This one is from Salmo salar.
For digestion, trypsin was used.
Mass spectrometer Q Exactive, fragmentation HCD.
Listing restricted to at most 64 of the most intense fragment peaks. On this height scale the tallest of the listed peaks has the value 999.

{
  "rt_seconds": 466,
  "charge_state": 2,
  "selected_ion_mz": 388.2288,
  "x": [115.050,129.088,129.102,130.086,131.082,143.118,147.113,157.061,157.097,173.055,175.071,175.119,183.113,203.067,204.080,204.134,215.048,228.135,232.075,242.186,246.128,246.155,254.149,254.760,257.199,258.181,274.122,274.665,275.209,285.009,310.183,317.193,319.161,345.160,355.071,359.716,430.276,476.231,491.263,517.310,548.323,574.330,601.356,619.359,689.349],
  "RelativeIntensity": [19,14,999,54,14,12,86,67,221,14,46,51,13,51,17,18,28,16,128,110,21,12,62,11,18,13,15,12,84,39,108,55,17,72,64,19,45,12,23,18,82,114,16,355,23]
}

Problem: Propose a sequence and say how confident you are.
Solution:
1. GVAC(+57.02)LKK	0.95

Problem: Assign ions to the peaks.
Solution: 147.11 y1, 275.21 y2, 548.32 y4, 274.67 y4 2+, 619.36 y5, 310.18 y5 2+, 359.72 y6 2+, 157.10 b2, 228.14 b3, 130.09 y1-NH3, 257.20 y2-H2O, 258.18 y2-NH3, 129.10 a2, 204.08 int AC(+57.02)-CO, 232.08 int AC(+57.02), 242.19 int LK, 246.13 int C(+57.02)L-CO, 274.12 int C(+57.02)L, 345.16 int AC(+57.02)L

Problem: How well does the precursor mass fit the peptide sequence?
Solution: Calc. m/z 388.2284, error +1.1 ppm.

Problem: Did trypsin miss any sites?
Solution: The missed-cleavage count is 1, with no cut after K6.

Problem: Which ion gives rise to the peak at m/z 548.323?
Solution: m/z 548.323 corresponds to y4, i.e. the last 4 residues (CLKK), charge 1+.